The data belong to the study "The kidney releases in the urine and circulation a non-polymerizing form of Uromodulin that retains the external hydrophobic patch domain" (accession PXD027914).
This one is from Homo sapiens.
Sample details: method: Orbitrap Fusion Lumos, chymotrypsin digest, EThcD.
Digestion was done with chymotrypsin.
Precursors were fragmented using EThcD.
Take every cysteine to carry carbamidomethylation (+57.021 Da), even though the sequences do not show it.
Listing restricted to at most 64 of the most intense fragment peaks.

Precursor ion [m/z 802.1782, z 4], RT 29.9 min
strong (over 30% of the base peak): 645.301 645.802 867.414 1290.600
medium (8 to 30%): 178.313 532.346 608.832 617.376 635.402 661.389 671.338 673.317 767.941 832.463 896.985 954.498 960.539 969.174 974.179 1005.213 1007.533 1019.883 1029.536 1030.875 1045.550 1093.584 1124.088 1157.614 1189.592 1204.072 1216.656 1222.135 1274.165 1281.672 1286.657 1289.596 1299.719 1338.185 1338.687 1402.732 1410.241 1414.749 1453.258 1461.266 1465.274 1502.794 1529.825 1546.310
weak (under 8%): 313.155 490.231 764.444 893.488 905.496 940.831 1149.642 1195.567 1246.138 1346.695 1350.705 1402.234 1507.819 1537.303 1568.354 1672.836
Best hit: VSVTKEGLELPEDEEEKKKQEEKKTKF (99%)
Modifications: none | Chemical formula: C140H233N35O50 | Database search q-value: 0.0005 | Source protein: Heat shock protein HSP 90-alpha (HSP90AA1, P07900) | Precursor neutral mass: 3204.684 Da
Marked peaks: y21++ = 1281.672, y23++ +KE = 1410.241, y24+++ +T = 974.179, z5 = 635.402, z6 +E = 764.444, z7 +E = 893.488, z9 +KQ = 1149.642, z12++ +EKK = 767.941, z13++ +E = 832.463, z14++ +E = 896.985, z15++ +D = 954.498, z18++ +LPE = 1124.088, z22++ = 1338.185, z23++ +K = 1402.234, z26+++ +SVT = 1030.875, c5 = 532.346, c6 +E = 661.389, c9 +GLE = 960.539, c12 +LPE = 1299.719, c13 +D = 1414.749, c15 +EE = 1672.836, c18++ +EKK = 1029.536, c19++ +K = 1093.584, c20++ +Q = 1157.614, c21++ +E = 1222.135, c22++ +E = 1286.657, c23++ +K = 1350.705, c25++ +KT = 1465.274, c26+++ +K = 1019.883, z22++ isotope = 1338.687, z23++ isotope = 1402.732